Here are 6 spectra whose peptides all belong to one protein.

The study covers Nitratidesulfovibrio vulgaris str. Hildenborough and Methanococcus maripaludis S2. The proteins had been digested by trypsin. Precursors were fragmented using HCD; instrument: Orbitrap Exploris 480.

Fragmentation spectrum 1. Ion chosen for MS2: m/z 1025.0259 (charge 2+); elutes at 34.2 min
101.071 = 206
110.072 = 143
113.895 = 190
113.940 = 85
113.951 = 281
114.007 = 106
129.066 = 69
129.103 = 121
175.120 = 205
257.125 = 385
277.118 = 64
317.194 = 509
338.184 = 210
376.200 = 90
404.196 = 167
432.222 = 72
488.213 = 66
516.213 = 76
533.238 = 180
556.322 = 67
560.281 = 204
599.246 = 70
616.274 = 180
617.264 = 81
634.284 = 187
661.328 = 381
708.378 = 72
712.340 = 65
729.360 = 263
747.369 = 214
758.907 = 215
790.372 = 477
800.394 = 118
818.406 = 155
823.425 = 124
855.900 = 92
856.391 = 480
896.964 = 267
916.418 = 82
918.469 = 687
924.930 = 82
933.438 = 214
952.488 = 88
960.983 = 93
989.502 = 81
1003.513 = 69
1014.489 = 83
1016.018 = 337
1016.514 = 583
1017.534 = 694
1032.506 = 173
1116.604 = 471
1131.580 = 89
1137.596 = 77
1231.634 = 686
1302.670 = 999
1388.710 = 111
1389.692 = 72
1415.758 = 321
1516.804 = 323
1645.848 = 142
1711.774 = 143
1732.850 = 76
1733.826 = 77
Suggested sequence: AGQFETLADVVKETGADAAR, 0.99
Marked peaks: 175.120 (y1); 317.194 (y3); 432.222 (y4); 560.281 (y6); 661.328 (y7); 790.372 (y8); 918.469 (y9); 1017.534 (y10); 1116.604 (y11); 1231.634 (y12); 1302.670 (y13); 1415.758 (y14); 708.378 (y14^2+); 1516.804 (y15); 758.907 (y15^2+); 1645.848 (y16); 823.425 (y16^2+); 896.964 (y17^2+); 960.983 (y18^2+); 989.502 (y19^2+); 129.066 (b2); 257.125 (b3); 404.196 (b4); 533.238 (b5); 634.284 (b6); 747.369 (b7); 818.406 (b8); 933.438 (b9); 1032.506 (b10); 1131.580 (b11); 1388.710 (b13); 1732.850 (b17); 516.213 (b5-17); 616.274 (b6-18); 617.264 (b6-17); 729.360 (b7-18); 800.394 (b8-18); 1014.489 (b10-18); 101.071 (a2); 376.200 (a4); 1016.018 (prec-18^2+); 1016.514 (prec-17^2+); 277.118 (internal-FE)

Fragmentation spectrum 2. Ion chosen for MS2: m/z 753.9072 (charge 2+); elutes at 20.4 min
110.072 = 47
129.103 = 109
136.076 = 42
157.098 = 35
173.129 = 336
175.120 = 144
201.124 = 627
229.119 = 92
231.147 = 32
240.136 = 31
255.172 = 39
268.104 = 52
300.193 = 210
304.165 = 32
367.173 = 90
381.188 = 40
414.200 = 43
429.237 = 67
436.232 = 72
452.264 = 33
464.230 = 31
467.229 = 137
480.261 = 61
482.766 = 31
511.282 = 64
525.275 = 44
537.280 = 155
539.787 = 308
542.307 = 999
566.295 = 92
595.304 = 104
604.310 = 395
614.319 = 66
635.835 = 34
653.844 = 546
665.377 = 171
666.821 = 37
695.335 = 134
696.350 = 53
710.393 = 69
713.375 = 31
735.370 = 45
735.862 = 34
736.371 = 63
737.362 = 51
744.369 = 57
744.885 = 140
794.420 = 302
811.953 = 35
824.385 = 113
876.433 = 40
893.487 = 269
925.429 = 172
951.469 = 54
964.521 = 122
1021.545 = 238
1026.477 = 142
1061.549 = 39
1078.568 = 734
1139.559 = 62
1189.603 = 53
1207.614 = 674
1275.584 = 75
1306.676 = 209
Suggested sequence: SLVEGGAVEKTFNR, 0.99
Marked peaks: 175.120 (y1); 436.232 (y3); 537.280 (y4); 665.377 (y5); 794.420 (y6); 893.487 (y7); 964.521 (y8); 482.766 (y8^2+); 1021.545 (y9); 511.282 (y9^2+); 1078.568 (y10); 539.787 (y10^2+); 1207.614 (y11); 604.310 (y11^2+); 1306.676 (y12); 653.844 (y12^2+); 710.393 (y13^2+); 201.124 (b2); 300.193 (b3); 429.237 (b4); 614.319 (b7); 1061.549 (y10-17); 1189.603 (y11-18); 595.304 (y11-18^2+); 173.129 (a2); 229.119 (internal-VE)

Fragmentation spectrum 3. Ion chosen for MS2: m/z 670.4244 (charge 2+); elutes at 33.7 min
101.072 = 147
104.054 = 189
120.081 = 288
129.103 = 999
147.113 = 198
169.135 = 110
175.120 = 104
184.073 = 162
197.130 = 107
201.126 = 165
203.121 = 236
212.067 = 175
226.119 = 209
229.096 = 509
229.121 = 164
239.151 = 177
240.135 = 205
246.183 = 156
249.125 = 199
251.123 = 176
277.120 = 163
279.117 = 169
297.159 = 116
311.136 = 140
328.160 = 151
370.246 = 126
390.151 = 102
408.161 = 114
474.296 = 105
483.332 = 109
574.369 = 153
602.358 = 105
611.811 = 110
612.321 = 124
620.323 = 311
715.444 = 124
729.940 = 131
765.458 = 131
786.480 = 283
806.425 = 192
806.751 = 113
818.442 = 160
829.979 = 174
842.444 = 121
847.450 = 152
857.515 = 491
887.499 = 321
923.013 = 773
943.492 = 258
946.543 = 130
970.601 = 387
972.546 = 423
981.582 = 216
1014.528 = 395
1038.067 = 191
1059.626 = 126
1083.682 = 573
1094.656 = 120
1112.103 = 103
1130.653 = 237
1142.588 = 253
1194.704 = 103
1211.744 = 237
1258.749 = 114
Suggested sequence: KQLLAALQDIVK, 0.99
Marked peaks: 147.113 (y1); 246.183 (y2); 474.296 (y4); 602.358 (y5); 715.444 (y6); 786.480 (y7); 857.515 (y8); 970.601 (y9); 1083.682 (y10); 1211.744 (y11); 370.246 (b3); 483.332 (b4); 981.582 (b9); 1094.656 (b10); 129.103 (y1-18); 1194.704 (y11-17); 239.151 (b2-18); 240.135 (b2-17); 101.072 (Imm-Q)
Apparently also in the isolation window: NNVEFMVADEASLKALKEDLASRK, 4+, precursor 670.36. Ions: 229.096 (b2); 574.369 (y5); 818.442 (y7); 946.543 (y8); 1059.626 (y9); 1258.749 (y11)

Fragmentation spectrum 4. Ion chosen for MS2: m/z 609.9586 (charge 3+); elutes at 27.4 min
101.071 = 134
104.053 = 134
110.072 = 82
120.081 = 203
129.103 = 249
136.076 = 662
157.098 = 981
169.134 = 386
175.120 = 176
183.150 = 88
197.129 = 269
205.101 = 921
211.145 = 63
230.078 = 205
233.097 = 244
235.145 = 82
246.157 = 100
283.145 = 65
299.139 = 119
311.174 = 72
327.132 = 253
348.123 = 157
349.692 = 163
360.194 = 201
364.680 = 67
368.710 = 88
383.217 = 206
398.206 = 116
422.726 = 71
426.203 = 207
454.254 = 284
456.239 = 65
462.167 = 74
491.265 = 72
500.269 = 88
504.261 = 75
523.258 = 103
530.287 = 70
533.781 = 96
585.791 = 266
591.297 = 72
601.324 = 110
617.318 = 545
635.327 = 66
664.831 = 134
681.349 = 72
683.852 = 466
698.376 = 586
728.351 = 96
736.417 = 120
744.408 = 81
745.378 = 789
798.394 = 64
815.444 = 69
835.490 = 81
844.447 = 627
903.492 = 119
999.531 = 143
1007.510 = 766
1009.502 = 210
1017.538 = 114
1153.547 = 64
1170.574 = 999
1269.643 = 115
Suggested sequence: TMDNPVYYVQYAHAR, 0.99
Marked peaks: 175.120 (y1); 246.157 (y2); 383.217 (y3); 454.254 (y4); 617.318 (y5); 745.378 (y6); 844.447 (y7); 422.726 (y7^2+); 1007.510 (y8); 504.261 (y8^2+); 1170.574 (y9); 585.791 (y9^2+); 1269.643 (y10); 635.327 (y10^2+); 683.852 (y11^2+); 798.394 (y13^2+); 233.097 (b2); 348.123 (b3); 462.167 (b4); 728.351 (y6-17); 364.680 (y6-17^2+); 1153.547 (y9-17); 205.101 (a2); 169.134 (internal-PV-28); 197.129 (internal-PV); 230.078 (internal-DN); 311.174 (internal-NPV); 327.132 (internal-DNP); 360.194 (internal-PVY); 426.203 (internal-VYY); 523.258 (internal-PVYY); 101.071 (Imm-Q); 104.053 (Imm-M); 110.072 (Imm-H); 136.076 (Imm-Y)

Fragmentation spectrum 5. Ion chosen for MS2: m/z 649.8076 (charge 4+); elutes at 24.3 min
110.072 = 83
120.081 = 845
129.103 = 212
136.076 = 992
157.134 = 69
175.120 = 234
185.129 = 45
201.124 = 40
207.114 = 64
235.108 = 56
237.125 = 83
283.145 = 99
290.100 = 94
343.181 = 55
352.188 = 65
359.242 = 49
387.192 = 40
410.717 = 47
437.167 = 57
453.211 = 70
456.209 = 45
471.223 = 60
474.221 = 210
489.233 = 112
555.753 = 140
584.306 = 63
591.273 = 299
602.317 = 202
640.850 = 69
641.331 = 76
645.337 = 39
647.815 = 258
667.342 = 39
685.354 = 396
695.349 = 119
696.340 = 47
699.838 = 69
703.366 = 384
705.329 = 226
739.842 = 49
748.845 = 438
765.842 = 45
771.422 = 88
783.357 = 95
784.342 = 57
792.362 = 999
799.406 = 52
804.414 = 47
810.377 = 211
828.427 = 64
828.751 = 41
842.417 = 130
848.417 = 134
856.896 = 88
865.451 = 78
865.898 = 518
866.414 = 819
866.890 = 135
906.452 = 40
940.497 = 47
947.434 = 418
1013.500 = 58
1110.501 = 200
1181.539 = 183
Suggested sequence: KSDGTLTYFSSDIAYHDNKYDR, 0.99
Marked peaks: 175.120 (y1); 453.211 (y3); 695.349 (y5); 810.377 (y6); 947.434 (y7); 474.221 (y7^2+); 1110.501 (y8); 555.753 (y8^2+); 1181.539 (y9); 591.273 (y9^2+); 647.815 (y10^2+); 705.329 (y11^2+); 748.845 (y12^2+); 792.362 (y13^2+); 865.898 (y14^2+); 489.233 (b5); 602.317 (b6); 703.366 (b7); 352.188 (b7^2+); 1013.500 (b9); 739.842 (y12-18^2+); 783.357 (y13-18^2+); 856.896 (y14-18^2+); 471.223 (b5-18); 584.306 (b6-18); 685.354 (b7-18); 343.181 (b7-18^2+); 848.417 (b8-18); 157.134 (internal-IA-28); 185.129 (internal-IA); 207.114 (internal-FS-28); 235.108 (internal-FS); 290.100 (internal-SSD); 387.192 (internal-DGTL); 437.167 (internal-FSSD); 110.072 (Imm-H); 120.081 (Imm-F); 136.076 (Imm-Y)

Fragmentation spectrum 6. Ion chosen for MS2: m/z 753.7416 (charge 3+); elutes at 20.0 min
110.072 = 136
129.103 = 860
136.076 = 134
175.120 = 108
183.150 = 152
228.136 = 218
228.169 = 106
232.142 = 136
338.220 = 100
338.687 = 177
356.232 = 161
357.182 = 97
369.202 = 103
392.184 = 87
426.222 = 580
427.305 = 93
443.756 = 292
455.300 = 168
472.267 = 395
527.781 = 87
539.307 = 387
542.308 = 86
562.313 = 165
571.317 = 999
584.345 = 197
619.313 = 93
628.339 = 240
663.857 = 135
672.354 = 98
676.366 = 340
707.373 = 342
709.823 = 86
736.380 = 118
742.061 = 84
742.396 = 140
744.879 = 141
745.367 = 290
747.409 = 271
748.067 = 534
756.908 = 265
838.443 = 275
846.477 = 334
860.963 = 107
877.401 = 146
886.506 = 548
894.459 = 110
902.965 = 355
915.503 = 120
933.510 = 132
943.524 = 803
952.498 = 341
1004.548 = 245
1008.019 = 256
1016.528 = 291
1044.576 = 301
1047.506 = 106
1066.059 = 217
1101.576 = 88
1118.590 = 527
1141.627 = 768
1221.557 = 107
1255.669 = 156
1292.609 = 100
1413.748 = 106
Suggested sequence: KVQVEYVSANPTGPLHIGHGR, 0.99
Marked peaks: 175.120 (y1); 232.142 (y2); 369.202 (y3); 426.222 (y4); 539.307 (y5); 676.366 (y6); 338.687 (y6^2+); 886.506 (y8); 443.756 (y8^2+); 943.524 (y9); 472.267 (y9^2+); 1044.576 (y10); 1141.627 (y11); 571.317 (y11^2+); 1255.669 (y12); 628.339 (y12^2+); 663.857 (y13^2+); 1413.748 (y14); 707.373 (y14^2+); 756.908 (y15^2+); 838.443 (y16^2+); 902.965 (y17^2+); 952.498 (y18^2+); 1016.528 (y19^2+); 1066.059 (y20^2+); 228.169 (b2); 356.232 (b3); 455.300 (b4); 584.345 (b5); 747.409 (b6); 846.477 (b7); 933.510 (b8); 1004.548 (b9); 1118.590 (b10); 860.963 (b16^2+); 562.313 (y11-18^2+); 894.459 (y17-17^2+); 1008.019 (y19-17^2+); 338.220 (b3-18); 915.503 (b8-18); 427.305 (a4); 748.067 (prec-17^3+); 228.136 (internal-VQ); 392.184 (internal-VEY); 110.072 (Imm-H); 136.076 (Imm-Y)

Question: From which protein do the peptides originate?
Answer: Arginine--tRNA ligase (argS, Q72CN5, Nitratidesulfovibrio vulgaris).

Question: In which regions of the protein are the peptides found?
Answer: KQLLAALQDIVK (5-16), KVQVEYVSANPTGPLHIGHGR (117-137), SLVEGGAVEKTFNR (257-270), KSDGTLTYFSSDIAYHDNKYDR (301-322), AGQFETLADVVKETGADAAR (379-398), TMDNPVYYVQYAHAR (421-435).

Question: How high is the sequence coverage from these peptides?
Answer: Coverage = 104/551 residues = 19%.